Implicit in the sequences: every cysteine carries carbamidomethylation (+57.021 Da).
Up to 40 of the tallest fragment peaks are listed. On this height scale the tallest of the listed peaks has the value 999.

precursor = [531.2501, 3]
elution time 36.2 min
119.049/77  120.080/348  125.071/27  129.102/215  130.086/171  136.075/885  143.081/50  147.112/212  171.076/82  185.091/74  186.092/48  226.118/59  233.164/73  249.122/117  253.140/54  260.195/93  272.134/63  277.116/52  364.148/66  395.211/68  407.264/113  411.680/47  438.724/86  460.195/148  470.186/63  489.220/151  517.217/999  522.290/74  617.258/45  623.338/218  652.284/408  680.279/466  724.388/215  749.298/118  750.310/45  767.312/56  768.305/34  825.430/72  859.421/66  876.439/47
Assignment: RDMGGYSTTTDFIK
Est. probability: 0.99
Modified residues: none | Theoretical neutral mass: 1590.7348 Da | Error: -4.0 ppm | Share of listed intensity explained: 81% | Bond coverage: 11 of 13 | Source protein: Isocitrate dehydrogenase [NAD] subunit beta, mitochondrial (IDH3B, O43837) | Taxon: Homo sapiens
Annotated peaks: y(1) = 147.11 | y(2) = 260.20 | y(3) = 407.26 | y(4) = 522.29 | y(5) = 623.34 | y(6) = 724.39 | y(7) = 825.43 | b(2) = 272.13 | b(4) = 460.20 | b(5) = 517.22 | b(6) = 680.28 | b(7) = 767.31 | y(1)-H2O = 129.10 | y(1)-NH3 = 130.09 | b(7)-H2O = 749.30 | a(5) = 489.22 | a(6) = 652.28 | internal TDF = 364.15 | F immonium = 120.08 | Y immonium = 136.08

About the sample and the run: The sample comes from Homo sapiens. Tandem mass spectra were obtained by HCD.